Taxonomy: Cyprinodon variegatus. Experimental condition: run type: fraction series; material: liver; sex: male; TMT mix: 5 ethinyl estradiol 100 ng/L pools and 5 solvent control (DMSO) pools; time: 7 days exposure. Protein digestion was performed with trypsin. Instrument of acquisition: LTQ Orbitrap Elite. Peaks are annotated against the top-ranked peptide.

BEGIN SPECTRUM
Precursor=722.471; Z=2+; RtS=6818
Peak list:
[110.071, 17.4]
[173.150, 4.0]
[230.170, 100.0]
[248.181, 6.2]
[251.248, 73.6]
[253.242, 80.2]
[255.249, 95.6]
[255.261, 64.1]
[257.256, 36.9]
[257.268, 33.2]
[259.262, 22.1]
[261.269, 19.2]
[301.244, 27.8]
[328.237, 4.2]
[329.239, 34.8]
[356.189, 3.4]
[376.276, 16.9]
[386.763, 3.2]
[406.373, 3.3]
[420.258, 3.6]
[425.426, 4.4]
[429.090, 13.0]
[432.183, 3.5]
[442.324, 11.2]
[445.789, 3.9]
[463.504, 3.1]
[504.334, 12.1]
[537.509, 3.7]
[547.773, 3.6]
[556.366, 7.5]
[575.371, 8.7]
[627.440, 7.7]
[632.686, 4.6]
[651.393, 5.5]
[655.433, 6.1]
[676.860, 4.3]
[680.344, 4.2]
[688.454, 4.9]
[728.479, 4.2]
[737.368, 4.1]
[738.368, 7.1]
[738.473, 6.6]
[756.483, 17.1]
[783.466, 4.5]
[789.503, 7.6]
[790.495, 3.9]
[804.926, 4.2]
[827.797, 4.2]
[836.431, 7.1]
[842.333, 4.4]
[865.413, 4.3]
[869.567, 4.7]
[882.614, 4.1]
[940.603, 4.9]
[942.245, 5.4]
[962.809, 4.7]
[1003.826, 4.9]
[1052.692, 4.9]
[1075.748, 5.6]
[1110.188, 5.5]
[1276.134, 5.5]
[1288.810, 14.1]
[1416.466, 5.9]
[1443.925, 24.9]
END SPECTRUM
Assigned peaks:
y1 +K[+229.1629]	376.276
y2 +Q	504.334
y3 +A	575.371
y4 +L	688.454
y5 +T	789.503
b1 +[+229.1629]-V	329.239
b2 +L	442.324
b4 +GG	556.366
b5 +V	655.433
b6 +T	756.483
b7 +L	869.567
b8 +A	940.603
b6-H2O	738.473
a1	301.244
a5	627.440
parent	1443.925
cleaved tag	230.170
Leading candidate: [+229.1629]-VLGGVTLAQK[+229.1629], probability 0.99
PTMs: a TMT 6/10/11-plex tag on the N-terminus and a TMT 6/10/11-plex tag on K10
Formula: C60[13C]8H120N14[15N]2O17
Share of listed intensity explained: 32%
Bonds covered: 8 of 9
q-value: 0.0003
Organism: Cyprinodon variegatus
Neutral mass: 1442.927 Da